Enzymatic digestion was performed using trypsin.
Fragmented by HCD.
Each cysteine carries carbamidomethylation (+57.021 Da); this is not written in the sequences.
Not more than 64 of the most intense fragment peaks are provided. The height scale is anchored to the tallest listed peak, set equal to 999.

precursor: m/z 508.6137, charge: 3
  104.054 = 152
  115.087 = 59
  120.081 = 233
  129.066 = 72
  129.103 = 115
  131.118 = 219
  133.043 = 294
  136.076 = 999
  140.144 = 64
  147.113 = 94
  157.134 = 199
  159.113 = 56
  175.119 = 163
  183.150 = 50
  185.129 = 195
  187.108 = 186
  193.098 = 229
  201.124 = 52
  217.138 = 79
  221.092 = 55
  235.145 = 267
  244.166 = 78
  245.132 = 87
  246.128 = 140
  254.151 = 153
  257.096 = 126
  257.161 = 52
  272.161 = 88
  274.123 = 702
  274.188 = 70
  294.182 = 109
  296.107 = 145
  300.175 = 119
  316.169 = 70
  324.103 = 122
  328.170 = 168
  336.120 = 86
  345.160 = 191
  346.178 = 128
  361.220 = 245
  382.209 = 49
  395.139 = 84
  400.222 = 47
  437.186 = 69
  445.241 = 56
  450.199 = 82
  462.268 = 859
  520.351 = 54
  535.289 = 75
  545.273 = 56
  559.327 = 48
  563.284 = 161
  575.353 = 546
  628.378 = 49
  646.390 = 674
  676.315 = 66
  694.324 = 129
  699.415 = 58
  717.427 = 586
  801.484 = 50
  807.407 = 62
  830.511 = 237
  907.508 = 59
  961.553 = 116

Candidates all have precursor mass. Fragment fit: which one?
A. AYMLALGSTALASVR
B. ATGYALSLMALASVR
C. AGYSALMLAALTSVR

Option C, AGYSALMLAALTSVR.

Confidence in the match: confident, 99%
Explained peaks: imm(M) 104.054 | b2 129.066 | imm(Y) 136.076 | internal AL-CO 157.134 | internal SV-CO 159.113 | y1 175.119 | internal AL 185.129 | internal SV 187.108 | internal GY-CO 193.098 | internal LM-CO 217.138 | internal GY 221.092 | internal LM 245.132 | internal SAL-H2O 254.151 | y2-NH3 257.161 | internal SAL 272.161 | b3-H2O 274.123 | y2 274.188 | internal ALM 316.169 | y3 361.220 | y4-NH3 445.241 | b5 450.199 | y4 462.268 | a6 535.289 | b6-H2O 545.273 | b6 563.284 | y5 575.353 | y6-H2O 628.378 | y6 646.390 | b7-H2O 676.315 | b7 694.324 | y7-H2O 699.415 | y7 717.427 | b8 807.407 | y8 830.511 | y9 961.553